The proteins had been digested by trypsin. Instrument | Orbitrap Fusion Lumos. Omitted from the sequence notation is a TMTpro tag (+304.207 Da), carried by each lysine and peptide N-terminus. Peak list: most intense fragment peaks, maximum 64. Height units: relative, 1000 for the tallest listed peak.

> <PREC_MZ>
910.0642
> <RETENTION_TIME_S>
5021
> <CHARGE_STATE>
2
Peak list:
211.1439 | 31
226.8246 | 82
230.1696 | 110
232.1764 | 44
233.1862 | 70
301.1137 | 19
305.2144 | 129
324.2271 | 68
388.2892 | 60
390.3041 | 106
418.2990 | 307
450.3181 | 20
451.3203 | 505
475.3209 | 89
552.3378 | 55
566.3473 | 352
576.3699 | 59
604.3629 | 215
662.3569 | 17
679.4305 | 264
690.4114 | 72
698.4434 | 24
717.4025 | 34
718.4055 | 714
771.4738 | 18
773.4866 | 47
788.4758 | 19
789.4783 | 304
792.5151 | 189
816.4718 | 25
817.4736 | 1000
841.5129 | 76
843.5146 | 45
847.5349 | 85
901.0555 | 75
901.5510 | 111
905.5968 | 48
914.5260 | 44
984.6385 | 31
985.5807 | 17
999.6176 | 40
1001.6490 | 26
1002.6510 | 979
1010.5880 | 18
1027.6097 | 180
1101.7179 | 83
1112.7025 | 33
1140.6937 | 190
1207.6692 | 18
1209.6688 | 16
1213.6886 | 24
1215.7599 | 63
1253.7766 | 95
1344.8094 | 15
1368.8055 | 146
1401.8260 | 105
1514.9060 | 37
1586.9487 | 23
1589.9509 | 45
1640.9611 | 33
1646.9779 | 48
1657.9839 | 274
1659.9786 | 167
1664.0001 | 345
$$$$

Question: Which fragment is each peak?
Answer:
m/z 211.1439: int PL
m/z 301.1137: int GEN
m/z 305.2144: intact tag
m/z 324.2271: int PLL
m/z 390.3041: a1+
m/z 418.2990: b1+
m/z 451.3203: y1+
m/z 475.3209: b2+
m/z 552.3378: int PLLID
m/z 566.3473: y2+
m/z 576.3699: a3+
m/z 604.3629: b3+
m/z 679.4305: y3+
m/z 690.4114: a4+
m/z 718.4055: b4+
m/z 789.4783: a5+
m/z 792.5151: y4+
m/z 817.4736: b5+
m/z 901.0555: prec-H2O++
m/z 901.5510: prec-NH3++
m/z 905.5968: y5+
m/z 914.5260: b6+
m/z 984.6385: y6-H2O+
m/z 999.6176: a7+
m/z 1002.6510: y6+
m/z 1010.5880: b7-NH3+
m/z 1027.6097: b7+
m/z 1101.7179: y7+
m/z 1112.7025: a8+
m/z 1140.6937: b8+
m/z 1215.7599: y8+
m/z 1253.7766: b9+
m/z 1344.8094: y9+
m/z 1368.8055: b10+
m/z 1401.8260: y10+

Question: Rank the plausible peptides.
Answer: LGENVPLLIDK (confidence 0.99)

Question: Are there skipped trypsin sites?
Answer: No.